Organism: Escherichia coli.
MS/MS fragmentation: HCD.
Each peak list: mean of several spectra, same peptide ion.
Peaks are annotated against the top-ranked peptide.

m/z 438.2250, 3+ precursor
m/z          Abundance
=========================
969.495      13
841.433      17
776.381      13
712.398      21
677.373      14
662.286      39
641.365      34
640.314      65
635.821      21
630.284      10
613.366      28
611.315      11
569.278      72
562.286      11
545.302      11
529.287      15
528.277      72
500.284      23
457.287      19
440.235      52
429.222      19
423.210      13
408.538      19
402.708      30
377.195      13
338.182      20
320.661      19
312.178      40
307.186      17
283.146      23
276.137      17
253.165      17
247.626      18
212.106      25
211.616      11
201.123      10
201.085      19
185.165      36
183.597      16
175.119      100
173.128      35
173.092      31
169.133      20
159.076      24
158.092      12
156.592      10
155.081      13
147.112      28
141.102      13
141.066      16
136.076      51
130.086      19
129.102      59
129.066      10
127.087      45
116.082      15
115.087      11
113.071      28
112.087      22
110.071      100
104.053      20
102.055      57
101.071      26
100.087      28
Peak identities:
175.119: y1
312.178: y2
156.592: y2++
440.235: y3
569.278: y4
640.314: y5
320.661: y5++
528.277: b4
158.092: y1-NH3
423.210: y3-NH3
212.106: y3-NH3++
276.137: y4-H2O++
253.165: b2-NH3
127.087: b2-NH3++
500.284: a4
101.071: Q immonium
102.055: E immonium
110.071: H immonium
112.087: R-NH3 immonium
529.287: b4 M+1
Proposed peptide: LREEI[Dioxidation]AEQHR
Estimated probability: 99%
Modified residues: dioxidation on I5
Molecular formula: C53H89N19O20
Explained intensity: 46%
Bonds covered: 6 of 9
Species: Escherichia coli